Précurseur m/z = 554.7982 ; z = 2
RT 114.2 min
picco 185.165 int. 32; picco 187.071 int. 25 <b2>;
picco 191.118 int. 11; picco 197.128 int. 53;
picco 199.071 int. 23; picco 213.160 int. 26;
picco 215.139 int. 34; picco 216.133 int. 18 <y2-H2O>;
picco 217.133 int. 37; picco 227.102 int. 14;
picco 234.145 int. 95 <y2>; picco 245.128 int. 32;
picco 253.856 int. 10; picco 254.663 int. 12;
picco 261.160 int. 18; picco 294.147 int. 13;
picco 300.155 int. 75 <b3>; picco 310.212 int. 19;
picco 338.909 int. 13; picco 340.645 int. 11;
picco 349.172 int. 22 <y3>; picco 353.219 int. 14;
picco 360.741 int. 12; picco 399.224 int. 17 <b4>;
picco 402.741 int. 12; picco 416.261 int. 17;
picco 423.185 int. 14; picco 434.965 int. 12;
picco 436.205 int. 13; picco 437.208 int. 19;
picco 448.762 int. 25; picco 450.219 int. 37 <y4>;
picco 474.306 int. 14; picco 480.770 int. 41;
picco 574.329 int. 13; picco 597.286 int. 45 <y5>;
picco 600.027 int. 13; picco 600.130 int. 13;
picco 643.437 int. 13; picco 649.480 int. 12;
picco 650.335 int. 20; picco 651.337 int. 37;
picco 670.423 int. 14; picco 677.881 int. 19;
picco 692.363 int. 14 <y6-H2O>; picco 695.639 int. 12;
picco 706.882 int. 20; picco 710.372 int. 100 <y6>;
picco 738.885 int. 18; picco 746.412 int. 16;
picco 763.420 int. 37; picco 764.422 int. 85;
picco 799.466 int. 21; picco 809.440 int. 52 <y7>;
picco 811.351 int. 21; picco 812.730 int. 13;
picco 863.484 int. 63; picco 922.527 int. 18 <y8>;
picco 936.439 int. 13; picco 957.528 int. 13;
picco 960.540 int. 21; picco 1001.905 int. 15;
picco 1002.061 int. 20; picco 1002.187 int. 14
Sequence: ADLVLFTDSK
Confidence: very high, 99%
Chemical formula: C50H81N11O17; Matched intensity: 32%; From protein: Shikimate kinase (aroK, Q8KCL0); Precursor neutral mass: 1107.582 Da

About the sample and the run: Species: Chlorobaculum tepidum TLS. Conditions of this sample: material: whole cell lysate; time: 40 hours post incubation. Digestion enzyme: trypsin. Note that fragmentation was by HCD.